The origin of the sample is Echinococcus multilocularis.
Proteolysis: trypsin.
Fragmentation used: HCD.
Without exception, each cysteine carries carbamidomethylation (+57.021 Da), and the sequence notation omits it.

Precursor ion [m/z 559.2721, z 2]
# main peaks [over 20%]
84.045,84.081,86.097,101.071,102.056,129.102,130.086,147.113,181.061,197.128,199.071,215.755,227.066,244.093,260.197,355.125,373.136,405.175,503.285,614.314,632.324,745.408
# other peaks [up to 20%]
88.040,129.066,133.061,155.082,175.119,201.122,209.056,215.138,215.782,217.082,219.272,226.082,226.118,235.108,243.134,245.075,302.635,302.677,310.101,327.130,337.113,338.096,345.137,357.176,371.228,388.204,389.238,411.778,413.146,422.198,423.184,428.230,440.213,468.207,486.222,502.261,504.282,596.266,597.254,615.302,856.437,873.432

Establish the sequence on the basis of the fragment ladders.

The precursor has m/z 559.2721 and charge 2+, which gives a neutral mass of 1116.530 Da.

The y series goes from the C-terminus, and its starting value is water plus a proton (19.018):
y1 147.113: +128.095 = K
y2 260.197: +113.084 = L/I
y3 389.238: +129.041 = E
y4 503.285: +114.047 = N
y5 632.324: +129.039 = E
y6 745.408: +113.084 = L/I
What remains between the final y ion and the whole peptide (MH+)? 372.13 = a stretch that the mass alone does not identify

With a proton (1.007) as the starting point, the b ladder from the N-terminus reads:
b2 245.075: +244.068 = a mass that would fit D + E
b3 373.136: +128.061 = Q
b4 486.222: +113.086 = L/I

Together the steps give [244.068]QLENELK, with each open stretch written as its mass. Mass does not tell L from I, so L stands for either.

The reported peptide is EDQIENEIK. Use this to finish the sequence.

244.068 Da is ED, whose residues add up to 244.070.
Total: 1116.530 Da calculated, 1116.530 Da from the precursor.

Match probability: 99%
Assignments:
355.125  b3-H2O
632.324  y5
244.093  DQ internal
101.071  imm. Q
84.045  imm. E-H2O
227.066  b2-H2O
147.113  y1
373.136  b3
86.097  imm. L/I
260.197  y2
745.408  y6
503.285  y4
129.102  y1-H2O
130.086  y1-NH3
102.056  a1
84.081  imm. K-NH3
614.314  y5-H2O
486.222  b4
597.254  b5-H2O
371.228  y3-H2O
357.176  DQI internal
856.437  y7-NH3
615.302  y5-NH3
217.082  a2
428.230  y7-H2O 2+
88.040  imm. D
468.207  b4-H2O
243.134  IE internal
389.238  y3
215.138  IE-CO internal
245.075  b2
345.137  a3